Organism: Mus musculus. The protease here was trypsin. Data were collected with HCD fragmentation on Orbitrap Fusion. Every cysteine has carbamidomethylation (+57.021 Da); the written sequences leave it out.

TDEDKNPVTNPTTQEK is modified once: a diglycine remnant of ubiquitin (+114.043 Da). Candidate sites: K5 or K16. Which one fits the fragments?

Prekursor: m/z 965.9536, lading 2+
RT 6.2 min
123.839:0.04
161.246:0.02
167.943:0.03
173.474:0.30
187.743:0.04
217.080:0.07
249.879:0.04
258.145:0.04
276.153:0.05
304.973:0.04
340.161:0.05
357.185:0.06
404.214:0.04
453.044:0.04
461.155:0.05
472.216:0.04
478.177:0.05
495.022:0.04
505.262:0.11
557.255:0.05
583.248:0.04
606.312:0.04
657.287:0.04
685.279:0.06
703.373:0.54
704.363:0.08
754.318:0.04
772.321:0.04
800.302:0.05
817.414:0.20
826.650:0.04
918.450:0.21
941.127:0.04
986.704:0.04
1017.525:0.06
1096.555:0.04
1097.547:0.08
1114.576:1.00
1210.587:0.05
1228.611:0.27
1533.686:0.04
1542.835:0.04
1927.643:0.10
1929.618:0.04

A modification at K5 accounts for y(6) at 703.373, y(8) at 918.450 and y(10) at 1114.576, whereas one at K16 does not. It is on K5, making the peptide TDEDK[GG]NPVTNPTTQEK.

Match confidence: 99%
Annotation: b(2) = 217.080 | y(2)-H2O = 258.145 | y(2) = 276.153 | y(3) = 404.214 | b(4) = 461.155 | int DK[GG]N = 472.216 | y(4) = 505.262 | int PTTQE = 557.255 | y(5) = 606.312 | b(5)-H2O = 685.279 | y(6) = 703.373 | b(6)-NH3 = 800.302 | y(7) = 817.414 | y(8) = 918.450 | y(9) = 1017.525 | y(10)-H2O = 1096.555 | y(10)-NH3 = 1097.547 | y(10) = 1114.576 | y(11)-H2O = 1210.587 | y(11) = 1228.611